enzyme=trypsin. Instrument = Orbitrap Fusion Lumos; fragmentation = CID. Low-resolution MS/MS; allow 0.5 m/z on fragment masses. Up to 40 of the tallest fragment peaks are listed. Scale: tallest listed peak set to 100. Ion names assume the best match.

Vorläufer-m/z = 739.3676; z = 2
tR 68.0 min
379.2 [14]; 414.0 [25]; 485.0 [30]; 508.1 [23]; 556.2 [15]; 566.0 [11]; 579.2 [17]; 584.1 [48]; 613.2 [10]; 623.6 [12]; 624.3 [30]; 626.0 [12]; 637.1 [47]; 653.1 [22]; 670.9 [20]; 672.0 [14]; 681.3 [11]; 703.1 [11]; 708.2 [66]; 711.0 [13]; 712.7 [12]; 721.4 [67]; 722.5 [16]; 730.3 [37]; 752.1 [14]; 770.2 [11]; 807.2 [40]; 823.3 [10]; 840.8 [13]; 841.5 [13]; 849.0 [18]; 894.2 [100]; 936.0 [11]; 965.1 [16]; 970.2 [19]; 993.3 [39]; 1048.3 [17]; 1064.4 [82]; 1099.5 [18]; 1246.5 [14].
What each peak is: y(4) at 508.1, y(5) +E at 637.1, y(6) +A at 708.2, y(7) +V at 807.2, y(8) +S at 894.2, y(9) +V at 993.3, y(10) +A at 1064.4, b(5) at 414.0, b(6) +A at 485.0, b(7) +V at 584.1, b(9) +SV at 770.2, b(11) +AE at 970.2, b(12) +E at 1099.5, b(13) +F at 1246.5, b(8)-H2O at 653.1, b(10)-H2O at 823.3, precursor-H2O^2 at 730.3
ID: AGDAVAVSVAEEFGR
Conf.: 99%
Modifications: none; Theoretical neutral mass: 1476.7209 Da; Error: -0.2 ppm; Explained intensity: 62%; Cleavages seen: 9 of 14; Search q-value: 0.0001; Observed mass: 1476.721 Da; Order taken from the database: A1-V5, G14-R15